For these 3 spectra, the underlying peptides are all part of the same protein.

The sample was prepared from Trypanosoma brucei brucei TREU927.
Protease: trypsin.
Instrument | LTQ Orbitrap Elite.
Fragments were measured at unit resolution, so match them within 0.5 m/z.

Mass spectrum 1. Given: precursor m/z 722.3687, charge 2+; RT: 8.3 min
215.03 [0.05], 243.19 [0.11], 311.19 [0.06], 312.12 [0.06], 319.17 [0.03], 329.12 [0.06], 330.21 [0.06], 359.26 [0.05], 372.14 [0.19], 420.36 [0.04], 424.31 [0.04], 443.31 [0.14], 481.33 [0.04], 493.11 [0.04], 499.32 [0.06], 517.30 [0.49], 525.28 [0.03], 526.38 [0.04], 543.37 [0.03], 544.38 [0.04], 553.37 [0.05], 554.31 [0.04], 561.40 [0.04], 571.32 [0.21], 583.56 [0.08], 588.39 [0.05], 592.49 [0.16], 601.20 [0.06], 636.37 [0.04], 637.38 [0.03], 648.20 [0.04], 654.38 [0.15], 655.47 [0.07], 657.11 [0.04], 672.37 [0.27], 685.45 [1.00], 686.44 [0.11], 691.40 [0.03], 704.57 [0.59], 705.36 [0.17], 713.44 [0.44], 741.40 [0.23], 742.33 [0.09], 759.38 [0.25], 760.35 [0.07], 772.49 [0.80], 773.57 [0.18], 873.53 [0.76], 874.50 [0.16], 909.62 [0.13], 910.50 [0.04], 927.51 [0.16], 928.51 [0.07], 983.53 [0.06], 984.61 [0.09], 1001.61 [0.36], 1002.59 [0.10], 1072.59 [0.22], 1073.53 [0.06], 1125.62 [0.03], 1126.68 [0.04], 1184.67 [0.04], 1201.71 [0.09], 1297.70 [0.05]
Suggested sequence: LEEAQTSPAPTTAK (0.99)
Labelled peaks:
y3: 319.17
y4: 420.36
y5: 517.30
y6: 588.39
y7: 685.45
y8: 772.49
y9: 873.53
y10: 1001.61
y11: 1072.59
y12: 1201.71
b2: 243.19
b3: 372.14
b4: 443.31
b5: 571.32
b6: 672.37
b7: 759.38
b9: 927.51
b11: 1125.62
b13: 1297.70
y5-H2O: 499.32
y10-H2O: 983.53
y10-NH3: 984.61
y12-NH3: 1184.67
y12-H2O(2+): 592.49
b5-H2O: 553.37
b6-H2O: 654.38
b7-H2O: 741.40
b9-H2O: 909.62
a5: 543.37
parent-H2O(2+): 713.44
y7 isotope: 686.44
b7 isotope: 760.35
y8 isotope: 773.57
y9 isotope: 874.50
b9 isotope: 928.51
y10 isotope: 1002.59
y11 isotope: 1073.53

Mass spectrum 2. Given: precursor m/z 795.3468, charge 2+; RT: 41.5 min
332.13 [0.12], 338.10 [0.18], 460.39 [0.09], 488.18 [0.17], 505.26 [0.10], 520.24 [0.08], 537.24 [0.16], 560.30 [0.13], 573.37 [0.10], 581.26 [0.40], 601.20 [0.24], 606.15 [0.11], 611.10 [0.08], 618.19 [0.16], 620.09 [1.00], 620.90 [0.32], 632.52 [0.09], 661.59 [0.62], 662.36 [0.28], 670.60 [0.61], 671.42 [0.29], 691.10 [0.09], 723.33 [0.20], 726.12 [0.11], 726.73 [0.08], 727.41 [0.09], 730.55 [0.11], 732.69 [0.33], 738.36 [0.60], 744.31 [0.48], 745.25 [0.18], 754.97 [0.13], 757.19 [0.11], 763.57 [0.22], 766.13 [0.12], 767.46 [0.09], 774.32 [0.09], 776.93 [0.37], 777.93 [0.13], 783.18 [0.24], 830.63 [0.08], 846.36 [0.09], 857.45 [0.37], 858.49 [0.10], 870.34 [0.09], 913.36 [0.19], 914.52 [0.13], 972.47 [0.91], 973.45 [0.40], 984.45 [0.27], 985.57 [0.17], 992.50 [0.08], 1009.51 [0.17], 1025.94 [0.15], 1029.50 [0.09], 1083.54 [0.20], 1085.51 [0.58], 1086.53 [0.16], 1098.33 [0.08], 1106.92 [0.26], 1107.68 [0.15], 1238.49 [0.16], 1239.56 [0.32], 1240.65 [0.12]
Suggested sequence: GM(ox)DNAIDLYNEYR (0.99)
Labelled peaks:
y2: 338.10
y4: 581.26
y5: 744.31
y6: 857.45
y7: 972.47
y8: 1085.51
b5: 505.26
b6: 618.19
b8: 846.36
b9: 1009.51
b5-NH3: 488.18
b6-NH3: 601.20
y5 isotope: 745.25
y6 isotope: 858.49
y7 isotope: 973.45
y8 isotope: 1086.53

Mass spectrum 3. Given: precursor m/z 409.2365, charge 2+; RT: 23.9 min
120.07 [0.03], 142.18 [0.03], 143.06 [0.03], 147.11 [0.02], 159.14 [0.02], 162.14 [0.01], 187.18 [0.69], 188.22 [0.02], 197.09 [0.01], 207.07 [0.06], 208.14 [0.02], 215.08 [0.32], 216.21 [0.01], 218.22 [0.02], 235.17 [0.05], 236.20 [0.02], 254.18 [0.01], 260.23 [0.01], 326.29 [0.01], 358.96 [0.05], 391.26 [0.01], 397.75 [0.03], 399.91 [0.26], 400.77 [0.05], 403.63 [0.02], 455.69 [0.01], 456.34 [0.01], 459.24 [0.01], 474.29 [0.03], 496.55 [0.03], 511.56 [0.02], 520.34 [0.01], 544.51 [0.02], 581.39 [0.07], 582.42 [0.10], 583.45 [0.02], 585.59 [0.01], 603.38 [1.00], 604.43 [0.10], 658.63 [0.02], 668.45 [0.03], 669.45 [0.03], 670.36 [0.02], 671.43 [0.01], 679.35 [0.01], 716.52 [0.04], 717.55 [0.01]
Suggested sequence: TLEDVLK (0.99)
Labelled peaks:
y4: 474.29
y5: 603.38
y6: 716.52
y6(2+): 358.96
b2: 215.08
a2: 187.18
parent-H2O(2+): 399.91
y5 isotope: 604.43
y6 isotope: 717.55

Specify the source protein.
Small ribosomal subunit protein uS5 C-terminal domain-containing protein (Tb10.70.0530, Q38AX6).

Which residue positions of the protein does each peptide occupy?
GMDNAIDLYNEYR (82-94), LEEAQTSPAPTTAK (376-389), TLEDVLK (395-401).

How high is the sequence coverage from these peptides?
They cover 34 of 435 residues (8%).